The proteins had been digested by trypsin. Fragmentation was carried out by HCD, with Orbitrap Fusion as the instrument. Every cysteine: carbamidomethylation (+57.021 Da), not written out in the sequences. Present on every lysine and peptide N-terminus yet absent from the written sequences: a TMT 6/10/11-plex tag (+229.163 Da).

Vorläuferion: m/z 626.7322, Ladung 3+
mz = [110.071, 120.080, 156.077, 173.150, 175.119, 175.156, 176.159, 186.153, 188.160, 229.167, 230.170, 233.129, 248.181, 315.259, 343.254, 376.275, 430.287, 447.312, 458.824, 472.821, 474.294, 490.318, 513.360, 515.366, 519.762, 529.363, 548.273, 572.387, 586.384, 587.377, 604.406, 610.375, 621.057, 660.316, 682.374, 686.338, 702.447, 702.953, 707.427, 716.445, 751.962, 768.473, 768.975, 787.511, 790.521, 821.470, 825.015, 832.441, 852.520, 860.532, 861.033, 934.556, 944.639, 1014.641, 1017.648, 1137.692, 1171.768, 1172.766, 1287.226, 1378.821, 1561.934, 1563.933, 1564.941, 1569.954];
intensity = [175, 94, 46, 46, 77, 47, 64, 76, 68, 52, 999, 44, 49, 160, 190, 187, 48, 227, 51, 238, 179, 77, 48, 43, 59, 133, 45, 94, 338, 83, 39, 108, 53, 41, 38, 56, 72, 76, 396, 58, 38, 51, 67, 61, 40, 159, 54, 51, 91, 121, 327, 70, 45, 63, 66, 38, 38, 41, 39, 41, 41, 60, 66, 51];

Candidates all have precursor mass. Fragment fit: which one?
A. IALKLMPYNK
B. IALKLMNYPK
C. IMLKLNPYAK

Option C. Matched b and y ions stand at 5 for A, 4 for B and 18 for C.

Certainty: 99%
Identified fragments:
230.170,tag ion
707.427,y(4)+
586.384,b(6)++
472.821,b(4)++
447.312,y(2)+
343.254,b(1)+
376.275,y(1)+
474.294,b(2)+
315.259,a(1)+
821.470,y(5)+
529.363,b(5)++
610.375,y(3)+
587.377,b(3)+
702.953,y(8)++
934.556,y(6)+
768.975,y(9)++ M+1
716.445,b(8)++
621.057,prec-NH3+++
768.473,y(9)++
430.287,y(2)-NH3+
944.639,b(4)+
1172.766,b(6)+ M+1
751.962,b(9)++
1171.768,b(6)+